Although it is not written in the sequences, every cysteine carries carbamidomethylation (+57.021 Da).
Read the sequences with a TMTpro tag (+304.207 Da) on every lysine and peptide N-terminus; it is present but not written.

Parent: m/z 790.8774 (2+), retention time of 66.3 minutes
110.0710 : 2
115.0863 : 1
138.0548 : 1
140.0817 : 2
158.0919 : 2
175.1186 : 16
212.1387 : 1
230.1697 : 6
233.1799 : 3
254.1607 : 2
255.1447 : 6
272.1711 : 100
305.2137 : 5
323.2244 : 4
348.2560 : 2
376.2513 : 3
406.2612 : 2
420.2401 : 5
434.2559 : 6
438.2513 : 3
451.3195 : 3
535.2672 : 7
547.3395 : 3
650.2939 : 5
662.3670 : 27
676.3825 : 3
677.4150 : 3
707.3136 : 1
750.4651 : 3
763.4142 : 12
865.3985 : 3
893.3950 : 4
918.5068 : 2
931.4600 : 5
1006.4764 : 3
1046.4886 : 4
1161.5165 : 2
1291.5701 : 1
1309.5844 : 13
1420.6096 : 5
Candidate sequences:
- DN[Deamidated]DGWLTSDPR [0.99]
Formula: C61[13C]7H102N16[15N]2O25
Calculated mass: 1579.7439 Da
Precursor mass error: -2.3 ppm
Protein's organism: Homo sapiens
Order not fixed by the main ion series: T7-D9
Fragment ions: y2 272.1711 | y1 175.1186 | b9 1309.5844 | b2 535.2672 | y2-17 255.1447 | b3 650.2939 | cleaved tag 305.2137 | y8 931.4600 | b1 420.2401 | y9 1046.4886 | b5 893.3950 | b6 1006.4764 | a5 865.3985 | y2-18 254.1607 | y10 1161.5165 | y1-17 158.0919 | b4 707.3136 | b9-18 1291.5701

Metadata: Species of origin: Homo sapiens. Digested with trypsin. The instrument was Orbitrap Exploris 480, and the fragmentation method was HCD.